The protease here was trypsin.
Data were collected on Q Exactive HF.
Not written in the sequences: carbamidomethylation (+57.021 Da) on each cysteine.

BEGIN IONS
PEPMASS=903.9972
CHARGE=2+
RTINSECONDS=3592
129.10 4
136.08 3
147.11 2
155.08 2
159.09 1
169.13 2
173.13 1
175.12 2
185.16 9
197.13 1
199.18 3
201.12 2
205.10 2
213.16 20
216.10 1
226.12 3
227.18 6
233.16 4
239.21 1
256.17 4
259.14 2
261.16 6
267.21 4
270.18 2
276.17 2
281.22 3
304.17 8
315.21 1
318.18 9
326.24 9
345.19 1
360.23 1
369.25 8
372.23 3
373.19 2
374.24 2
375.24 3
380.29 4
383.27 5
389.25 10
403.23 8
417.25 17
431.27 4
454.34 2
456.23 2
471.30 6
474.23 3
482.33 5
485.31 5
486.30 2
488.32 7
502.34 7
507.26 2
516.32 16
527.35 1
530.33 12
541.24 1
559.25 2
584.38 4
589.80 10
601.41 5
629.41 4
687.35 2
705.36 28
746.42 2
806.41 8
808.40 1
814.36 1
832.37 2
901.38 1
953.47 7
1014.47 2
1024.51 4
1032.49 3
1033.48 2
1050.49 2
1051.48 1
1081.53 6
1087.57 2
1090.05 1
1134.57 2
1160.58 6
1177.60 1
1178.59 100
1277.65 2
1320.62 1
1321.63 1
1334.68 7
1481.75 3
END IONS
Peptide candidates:
* VIIFGVPGAFTPTCSLK - 0.99
Mods: only the fixed ones; Mass error: +2.7 ppm; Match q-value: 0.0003; Neutral mass: 1805.980 Da
Labelled peaks: 129.10 -> y1-H2O | 147.11 -> y1 | 155.08 -> int PG | 169.13 -> int VP-CO | 173.13 -> int SL-CO | 185.16 -> a2 | 197.13 -> int VP | 199.18 -> int II-CO | 201.12 -> int SL | 205.10 -> int FG | 213.16 -> b2 | 226.12 -> int PGA | 227.18 -> int II | 233.16 -> int IF-CO | 261.16 -> int IF | 304.17 -> int FGV | 318.18 -> int IFG | 326.24 -> b3 | 373.19 -> int PGAF | 374.24 -> int IIF | 417.25 -> int IFGV | 431.27 -> int IIFG | 474.23 -> int PGAFT | 502.34 -> a5 | 507.26 -> y4 | 530.33 -> b5 | 559.25 -> int PTCSL | 589.80 -> y11++ | 601.41 -> a6 | 629.41 -> b6 | 687.35 -> y6-H2O | 705.36 -> y6 | 806.41 -> y7 | 953.47 -> y8 | 1024.51 -> y9 | 1081.53 -> y10 | 1160.58 -> y11-H2O | 1178.59 -> y11 | 1277.65 -> y12 | 1334.68 -> y13 | 1481.75 -> y14